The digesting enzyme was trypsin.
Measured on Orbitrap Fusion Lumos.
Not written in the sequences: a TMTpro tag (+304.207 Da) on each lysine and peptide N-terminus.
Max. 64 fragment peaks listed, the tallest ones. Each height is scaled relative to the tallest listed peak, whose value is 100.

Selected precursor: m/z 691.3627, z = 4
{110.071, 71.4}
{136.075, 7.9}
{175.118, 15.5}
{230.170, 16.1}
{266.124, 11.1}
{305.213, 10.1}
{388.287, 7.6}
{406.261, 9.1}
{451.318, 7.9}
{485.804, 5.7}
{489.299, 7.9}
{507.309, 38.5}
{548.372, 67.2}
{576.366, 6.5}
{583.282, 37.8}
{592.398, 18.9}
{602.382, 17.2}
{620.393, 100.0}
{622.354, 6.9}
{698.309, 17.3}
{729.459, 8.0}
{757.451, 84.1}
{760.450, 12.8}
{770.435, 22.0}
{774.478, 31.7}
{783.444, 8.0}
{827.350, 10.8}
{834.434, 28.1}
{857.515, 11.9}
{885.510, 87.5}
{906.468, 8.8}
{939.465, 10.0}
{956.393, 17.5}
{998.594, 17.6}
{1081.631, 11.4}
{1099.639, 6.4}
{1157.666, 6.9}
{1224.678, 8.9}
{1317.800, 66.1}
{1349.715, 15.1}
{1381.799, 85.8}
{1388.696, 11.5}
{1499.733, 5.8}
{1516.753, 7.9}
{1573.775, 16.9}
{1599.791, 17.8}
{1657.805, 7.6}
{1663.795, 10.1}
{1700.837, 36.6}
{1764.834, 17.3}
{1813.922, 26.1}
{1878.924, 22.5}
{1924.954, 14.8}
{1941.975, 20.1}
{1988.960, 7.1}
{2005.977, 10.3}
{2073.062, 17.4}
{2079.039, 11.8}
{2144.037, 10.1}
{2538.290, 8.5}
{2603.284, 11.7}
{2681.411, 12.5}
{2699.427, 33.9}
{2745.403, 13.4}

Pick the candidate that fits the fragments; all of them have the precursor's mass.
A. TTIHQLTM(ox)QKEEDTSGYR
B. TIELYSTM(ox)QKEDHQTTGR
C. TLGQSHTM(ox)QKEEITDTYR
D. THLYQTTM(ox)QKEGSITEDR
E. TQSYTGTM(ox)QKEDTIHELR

A = TTIHQLTM(ox)QKEEDTSGYR. How many b and y ions does each candidate match? 18 for A, 2 for B, 3 for C, 2 for D and 2 for E.

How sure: 99%
Matched peaks:
Imm-H 110.071
Imm-Y 136.075
y1 175.118
internal-HQ 266.124
tag ion 305.213
b1 406.261
b2-H2O 489.299
b2 507.309
y5 583.282
a3 592.398
b3-H2O 602.382
b3 620.393
y6 698.309
a4 729.459
b4 757.451
y7 827.350
a5 857.515
b5 885.510
y13^2+ 939.465
y8 956.393
b6 998.594
b7-H2O 1081.631
b7 1099.639
y9 1388.696
y10-NH3 1499.733
y10 1516.753
y11-CH4SO 1599.791
y11 1663.795
y12-CH4SO 1700.837
y12 1764.834
y13-CH4SO 1813.922
y14-CH4SO 1941.975
y14-NH3 1988.960
y14 2005.977
y15-CH4SO 2079.039